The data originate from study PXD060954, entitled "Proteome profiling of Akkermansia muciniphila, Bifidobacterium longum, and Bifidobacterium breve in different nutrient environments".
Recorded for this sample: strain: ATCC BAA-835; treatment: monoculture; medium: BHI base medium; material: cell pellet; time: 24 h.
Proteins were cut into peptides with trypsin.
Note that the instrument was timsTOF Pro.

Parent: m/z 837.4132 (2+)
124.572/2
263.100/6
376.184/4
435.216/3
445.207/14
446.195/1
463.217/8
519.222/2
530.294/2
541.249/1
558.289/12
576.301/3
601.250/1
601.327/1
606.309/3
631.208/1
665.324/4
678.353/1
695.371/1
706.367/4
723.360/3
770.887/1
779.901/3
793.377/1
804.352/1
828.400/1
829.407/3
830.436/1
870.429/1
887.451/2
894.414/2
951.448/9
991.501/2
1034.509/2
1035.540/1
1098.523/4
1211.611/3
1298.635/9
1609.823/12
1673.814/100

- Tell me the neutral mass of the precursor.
  1672.812 Da = 2 × (m/z − 1.00728).

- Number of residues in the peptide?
  It contains 14 residues.

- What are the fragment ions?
  263.100 = b2; 376.184 = b3; 445.207 = b4-18; 463.217 = b4; 519.222 = ENM[Oxidation]K internal; 541.249 = y9-17^2; 558.289 = b5-18; 576.301 = b5; 601.327 = y5-64; 606.309 = y10^2; 665.324 = y5; 695.371 = a6; 706.367 = y12^2; 723.360 = b6; 770.887 = y13-18^2; 779.901 = y13^2; 793.377 = y6; 828.400 = parent-18^2; 830.436 = y7-64; 887.451 = y8-64; 951.448 = y8; 991.501 = b9-18; 1098.523 = y9; 1211.611 = y10; 1298.635 = y11; 1673.814 = parent

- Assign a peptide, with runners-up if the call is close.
  DFLSLFGTQENM[Oxidation]KK
Confidence: 0.99

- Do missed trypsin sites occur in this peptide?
  The chain stayed uncut after K13, which makes 1.

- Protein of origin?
  Efflux transporter, RND family, MFP subunit (Amuc_2029, B2UP68), residues 225 to 238.